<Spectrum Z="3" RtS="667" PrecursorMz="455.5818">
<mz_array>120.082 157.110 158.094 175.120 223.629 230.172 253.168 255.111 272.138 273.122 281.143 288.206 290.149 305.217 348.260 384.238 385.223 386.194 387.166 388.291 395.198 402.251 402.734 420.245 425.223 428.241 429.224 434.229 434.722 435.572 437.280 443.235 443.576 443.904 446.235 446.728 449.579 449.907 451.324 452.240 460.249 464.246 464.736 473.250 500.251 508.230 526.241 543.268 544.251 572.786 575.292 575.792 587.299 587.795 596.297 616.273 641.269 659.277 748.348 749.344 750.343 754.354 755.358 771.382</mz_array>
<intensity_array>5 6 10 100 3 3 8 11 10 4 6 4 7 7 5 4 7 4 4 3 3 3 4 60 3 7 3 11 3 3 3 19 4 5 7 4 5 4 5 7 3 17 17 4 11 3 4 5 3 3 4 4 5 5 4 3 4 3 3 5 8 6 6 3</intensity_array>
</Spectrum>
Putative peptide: [+304.2071]-DLRDDRDR [0.98]
Modified residues: a TMTpro tag on the N-terminus
Formula: C48[13C]7H94N18[15N]2O20
Calculated monoisotopic mass: 1363.7129 Da
Precursor error: +7.8 ppm
Explained intensity: 62%
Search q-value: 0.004
Protein: Eukaryotic translation initiation factor 3 subunit A (Eif3a, P23116)
Location: 1252-1259
Species: Mus musculus
Precursor neutral mass: 1363.724 Da
Residues whose order the peaks leave open: L2-D4
Peak labels: 175.12 y1 | 290.15 y2 | 223.63 y3++ | 281.14 y4++ | 473.25 y7++ | 420.25 b1 | 402.73 b4++ | 460.25 b5++ | 157.11 y1-H2O | 158.09 y1-NH3 | 272.14 y2-H2O | 273.12 y2-NH3 | 428.24 y3-H2O | 429.22 y3-NH3 | 543.27 y4-H2O | 544.25 y4-NH3 | 659.28 y5-NH3 | 464.25 y7-H2O++ | 464.74 y7-NH3++ | 587.30 b7-NH3++ | 449.58 prec-H2O+++ | 449.91 prec-NH3+++ | 385.22 internal LRD | 387.17 internal RDD | 500.25 internal LRDD | 305.22 whole tag

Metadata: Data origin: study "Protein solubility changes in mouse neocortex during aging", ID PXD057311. Taxonomy: Mus musculus. The sample: run type: fraction series; material: neocortex; fraction: basic pH fraction 30. Enzymatic digestion was performed using trypsin. Instrument used: Orbitrap Exploris 480. Fragmentation used: HCD.